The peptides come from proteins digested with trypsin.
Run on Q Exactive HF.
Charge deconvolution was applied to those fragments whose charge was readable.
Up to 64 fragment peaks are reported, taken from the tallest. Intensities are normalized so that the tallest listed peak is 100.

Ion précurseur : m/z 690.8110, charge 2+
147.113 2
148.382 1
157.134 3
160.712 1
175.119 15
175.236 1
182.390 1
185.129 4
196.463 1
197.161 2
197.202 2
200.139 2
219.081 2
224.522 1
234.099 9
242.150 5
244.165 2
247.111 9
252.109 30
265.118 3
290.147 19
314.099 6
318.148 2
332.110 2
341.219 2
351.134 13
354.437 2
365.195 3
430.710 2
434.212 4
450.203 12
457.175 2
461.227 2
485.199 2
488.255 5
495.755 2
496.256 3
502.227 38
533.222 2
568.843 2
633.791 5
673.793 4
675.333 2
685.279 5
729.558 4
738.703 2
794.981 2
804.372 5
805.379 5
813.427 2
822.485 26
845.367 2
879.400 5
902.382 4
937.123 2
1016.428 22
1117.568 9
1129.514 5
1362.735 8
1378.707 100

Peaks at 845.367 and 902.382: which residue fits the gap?
Here the gap is 57.015, a match for glycine (G) with its residue mass of 57.021.

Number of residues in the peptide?
Residues: 13.

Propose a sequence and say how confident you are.
GGHLNGDLDPDDR
Certainty: near certain
Also possible: none found

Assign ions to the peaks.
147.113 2 unassigned
148.382 1 unassigned
157.134 3 unassigned
160.712 1 unassigned
175.119 15 y1
175.236 1 unassigned
182.390 1 unassigned
185.129 4 unassigned
196.463 1 unassigned
197.161 2 unassigned
197.202 2 unassigned
200.139 2 unassigned
219.081 2 unassigned
224.522 1 unassigned
234.099 9 b3-H2O
242.150 5 unassigned
244.165 2 unassigned
247.111 9 unassigned
252.109 30 b3
265.118 3 unassigned
290.147 19 y2
314.099 6 unassigned
318.148 2 unassigned
332.110 2 unassigned
341.219 2 unassigned
351.134 13 unassigned
354.437 2 unassigned
365.195 3 b4
430.710 2 unassigned
434.212 4 unassigned
450.203 12 unassigned
457.175 2 unassigned
461.227 2 b5-H2O
485.199 2 y4-NH3
488.255 5 unassigned
495.755 2 unassigned
496.256 3 unassigned
502.227 38 y4
533.222 2 unassigned
568.843 2 unassigned
633.791 5 y11++
673.793 4 unassigned
675.333 2 unassigned
685.279 5 unassigned
729.558 4 unassigned
738.703 2 unassigned
794.981 2 unassigned
804.372 5 unassigned
805.379 5 unassigned
813.427 2 unassigned
822.485 26 unassigned
845.367 2 y7
879.400 5 b9
902.382 4 y8
937.123 2 unassigned
1016.428 22 y9
1117.568 9 unassigned
1129.514 5 y10
1362.735 8 unassigned
1378.707 100 unassigned

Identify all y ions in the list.
y1, y2, y4, y7, y8, y9, y10 and y11.

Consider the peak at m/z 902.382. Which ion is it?
That peak, m/z 902.382, is y8: the last 8 residues (GDLDPDDR), charge 1+.

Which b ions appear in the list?
b3, b4 and b9.